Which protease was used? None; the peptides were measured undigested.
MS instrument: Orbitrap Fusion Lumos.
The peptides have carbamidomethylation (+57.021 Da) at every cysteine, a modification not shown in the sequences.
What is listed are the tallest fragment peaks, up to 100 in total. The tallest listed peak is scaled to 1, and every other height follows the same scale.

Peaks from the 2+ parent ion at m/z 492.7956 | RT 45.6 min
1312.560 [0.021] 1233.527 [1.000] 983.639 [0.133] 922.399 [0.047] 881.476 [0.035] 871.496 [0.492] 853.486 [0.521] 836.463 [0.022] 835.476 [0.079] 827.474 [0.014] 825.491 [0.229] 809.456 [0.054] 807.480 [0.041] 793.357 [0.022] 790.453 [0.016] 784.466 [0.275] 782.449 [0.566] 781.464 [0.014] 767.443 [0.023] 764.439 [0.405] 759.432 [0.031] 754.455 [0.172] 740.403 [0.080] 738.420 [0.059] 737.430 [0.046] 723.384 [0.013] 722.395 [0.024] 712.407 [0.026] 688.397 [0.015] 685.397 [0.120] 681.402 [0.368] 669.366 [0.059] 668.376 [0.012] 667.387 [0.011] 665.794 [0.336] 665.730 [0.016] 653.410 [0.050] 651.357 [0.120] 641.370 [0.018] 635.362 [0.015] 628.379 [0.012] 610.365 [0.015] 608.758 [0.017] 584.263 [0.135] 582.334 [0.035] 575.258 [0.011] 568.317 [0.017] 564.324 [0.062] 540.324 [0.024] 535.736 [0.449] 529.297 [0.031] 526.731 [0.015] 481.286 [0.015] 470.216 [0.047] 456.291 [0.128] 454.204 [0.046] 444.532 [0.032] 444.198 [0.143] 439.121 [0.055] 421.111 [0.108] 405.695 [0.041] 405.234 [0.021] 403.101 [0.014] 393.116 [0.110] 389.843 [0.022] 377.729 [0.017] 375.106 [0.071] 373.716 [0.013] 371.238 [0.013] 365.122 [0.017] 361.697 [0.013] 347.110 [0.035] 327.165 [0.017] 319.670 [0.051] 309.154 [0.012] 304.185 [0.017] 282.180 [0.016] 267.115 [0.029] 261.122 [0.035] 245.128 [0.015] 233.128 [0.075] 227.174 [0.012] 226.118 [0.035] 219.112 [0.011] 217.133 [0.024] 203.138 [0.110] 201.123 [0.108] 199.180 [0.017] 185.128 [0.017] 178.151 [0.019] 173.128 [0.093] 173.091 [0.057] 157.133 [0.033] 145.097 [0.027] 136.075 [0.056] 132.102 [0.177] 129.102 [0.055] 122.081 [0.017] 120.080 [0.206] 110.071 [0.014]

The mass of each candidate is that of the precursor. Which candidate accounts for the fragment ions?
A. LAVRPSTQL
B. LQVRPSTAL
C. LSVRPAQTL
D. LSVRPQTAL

(D)

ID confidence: confident, 99%
Assigned peaks:
132.102: y1
145.097: internal TA-CO
173.091: internal TA
173.128: a2
185.128: y2-H2O
201.123: b2
203.138: y2
226.118: internal PQ
282.180: b3-H2O
304.185: y3
309.154: internal PQT-H2O
327.165: internal PQT
456.291: b4
481.286: internal VRPQ
529.297: y5
653.410: a6
667.387: y6-H2O
668.376: y6-NH3
681.402: b6
685.397: y6
754.455: a7
764.439: b7-H2O
767.443: y7-NH3
782.449: b7
784.466: y7
825.491: a8
835.476: b8-H2O
836.463: b8-NH3
853.486: b8
871.496: y8